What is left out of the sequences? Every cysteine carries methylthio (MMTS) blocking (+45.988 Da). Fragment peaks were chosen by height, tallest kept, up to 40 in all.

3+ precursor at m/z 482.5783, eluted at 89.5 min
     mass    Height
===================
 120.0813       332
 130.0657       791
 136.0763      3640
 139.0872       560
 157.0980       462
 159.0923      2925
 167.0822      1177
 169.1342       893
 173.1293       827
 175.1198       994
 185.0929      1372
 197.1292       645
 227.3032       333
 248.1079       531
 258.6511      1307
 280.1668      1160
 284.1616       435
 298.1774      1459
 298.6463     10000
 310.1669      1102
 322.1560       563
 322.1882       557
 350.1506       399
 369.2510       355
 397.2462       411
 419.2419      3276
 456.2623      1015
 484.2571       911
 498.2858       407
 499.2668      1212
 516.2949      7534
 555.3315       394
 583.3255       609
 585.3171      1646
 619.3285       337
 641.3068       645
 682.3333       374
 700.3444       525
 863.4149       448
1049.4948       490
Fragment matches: [(175.1198, "y1"), (322.1882, "y2"), (419.2419, "y3"), (516.2949, "y4"), (258.6511, "y4^2"), (700.3444, "y6"), (863.4149, "y7"), (1049.4948, "y8"), (197.1292, "b2"), (284.1616, "b3"), (397.2462, "b4"), (583.3255, "b5"), (498.2858, "y4-H2O"), (499.2668, "y4-NH3"), (298.6463, "y5-NH3^2"), (682.3333, "y6-H2O"), (169.1342, "a2"), (369.2510, "a4"), (555.3315, "a5"), (157.0980, "int. PS-CO"), (167.0822, "int. PS-H2O"), (185.0929, "int. PS"), (280.1668, "int. PSI-H2O"), (298.1774, "int. PSI"), (322.1560, "int. WY-CO"), (350.1506, "int. WY"), (484.2571, "int. PSIW"), (120.0813, "imm. F"), (136.0763, "imm. Y"), (159.0923, "imm. W")]
Shortlist:
* VPSIWYSN[Ammonia-loss]PPFR | likely, 70%
Neutral mass: 1444.713 Da

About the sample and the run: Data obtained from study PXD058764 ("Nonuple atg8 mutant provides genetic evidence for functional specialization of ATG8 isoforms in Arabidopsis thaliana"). This one is from Arabidopsis thaliana. The sample: strain: Col-0; material: seedlings, 7-day-old; extract: streptavidin pull-down of biotinylated proteins, on-bead trypsin digest. For digestion, trypsin was used. Mass spectrometer Orbitrap Exploris 480, fragmentation HCD.